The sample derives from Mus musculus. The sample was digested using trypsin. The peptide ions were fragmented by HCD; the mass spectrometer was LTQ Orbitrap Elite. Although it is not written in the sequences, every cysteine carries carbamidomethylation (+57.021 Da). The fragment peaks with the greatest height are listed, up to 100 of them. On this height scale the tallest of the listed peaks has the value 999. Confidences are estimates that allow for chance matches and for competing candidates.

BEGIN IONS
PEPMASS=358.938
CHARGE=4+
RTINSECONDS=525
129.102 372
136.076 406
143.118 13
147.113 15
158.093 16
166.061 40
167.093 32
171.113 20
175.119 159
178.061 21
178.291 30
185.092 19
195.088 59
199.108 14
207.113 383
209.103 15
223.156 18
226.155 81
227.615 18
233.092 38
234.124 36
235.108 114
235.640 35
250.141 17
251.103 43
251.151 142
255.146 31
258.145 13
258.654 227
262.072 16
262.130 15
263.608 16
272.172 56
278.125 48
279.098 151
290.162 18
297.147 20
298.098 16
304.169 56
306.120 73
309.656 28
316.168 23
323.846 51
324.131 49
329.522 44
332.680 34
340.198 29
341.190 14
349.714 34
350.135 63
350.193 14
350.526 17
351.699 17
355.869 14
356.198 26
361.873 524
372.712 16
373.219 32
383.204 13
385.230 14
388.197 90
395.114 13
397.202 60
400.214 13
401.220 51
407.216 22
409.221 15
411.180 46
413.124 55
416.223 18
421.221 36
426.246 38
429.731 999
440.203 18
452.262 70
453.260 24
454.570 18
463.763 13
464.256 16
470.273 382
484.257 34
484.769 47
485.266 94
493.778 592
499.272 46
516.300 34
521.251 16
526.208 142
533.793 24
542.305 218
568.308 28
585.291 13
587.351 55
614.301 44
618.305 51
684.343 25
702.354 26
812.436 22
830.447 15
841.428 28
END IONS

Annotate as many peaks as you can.
- 136.076: Y immonium
- 143.118: internal GL-CO
- 158.093: y1-NH3
- 171.113: internal GL
- 175.119: y1
- 207.113: a2
- 226.155: internal PK
- 235.108: b2
- 250.141: y4-NH3++
- 251.103: internal YD-CO
- 258.654: y4++
- 279.098: internal YD
- 316.168: y5++
- 329.522: y9+++
- 340.198: internal PKGG
- 350.135: b3
- 361.873: y10+++
- 372.712: y6++
- 385.230: y3-NH3
- 400.214: y11+++
- 401.220: y7++
- 421.221: y8-NH3++
- 429.731: y8++
- 454.570: y12+++
- 484.769: y9-H2O++
- 485.266: y9-NH3++
- 493.778: y9++
- 499.272: y4-NH3
- 516.300: y4
- 533.793: y10-NH3++
- 542.305: y10++
- 568.308: internal PKGGLD
- 841.428: y8-NH3

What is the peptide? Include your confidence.
AYDPKGGLDNARR
Conf.: confident
Further peaks fit a co-eluting peptide: IHCDLEGHPTPR, charge 4, m/z 358.68; its peaks: b2 251.151, y2 272.172, y3 373.219, b3 411.180, y4 470.273, b4 526.208